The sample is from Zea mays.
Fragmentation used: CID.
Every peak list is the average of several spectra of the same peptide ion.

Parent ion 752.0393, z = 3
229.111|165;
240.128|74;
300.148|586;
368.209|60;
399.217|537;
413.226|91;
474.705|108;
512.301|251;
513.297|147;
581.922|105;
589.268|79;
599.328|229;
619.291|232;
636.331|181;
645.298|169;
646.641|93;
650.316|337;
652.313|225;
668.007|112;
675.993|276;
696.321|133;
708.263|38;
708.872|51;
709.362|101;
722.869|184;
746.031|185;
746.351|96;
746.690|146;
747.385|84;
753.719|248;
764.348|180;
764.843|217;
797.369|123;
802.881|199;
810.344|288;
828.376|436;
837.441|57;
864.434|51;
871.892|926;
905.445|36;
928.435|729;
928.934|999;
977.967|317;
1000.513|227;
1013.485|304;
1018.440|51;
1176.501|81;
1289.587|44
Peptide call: DLAVLSGAHTLGTAHC(cam)PSYAGR
ID confidence: confident, 99%
Formula: C96H152N30O31S
Calculated monoisotopic mass: 2253.0960 Da
Bond coverage: 11 of 21
Stretches of unproven order: D1-L2, G7-A8, H9-T10, G12-T13, A14-H15, P17-R22
Labelled peaks: y6 650.316 | y7 810.344 | y9 1018.440 | y11 1176.501 | y12 1289.587 | y12(2+) 645.298 | y14(2+) 764.348 | y16(2+) 828.376 | y17(2+) 871.892 | y18(2+) 928.435 | y19(2+) 977.967 | y19(3+) 652.313 | y20(2+) 1013.485 | y20(3+) 675.993 | b2 229.111 | b3 300.148 | b4 399.217 | b5 512.301 | b6 599.328 | b15(2+) 722.869 | b16(2+) 802.881 | prec-18(3+) 746.031 | prec-17(3+) 746.351 | b5+i 513.297 | prec-17(3+)+i 746.690 | y14(2+)+i 764.843 | y18(2+)+i 928.934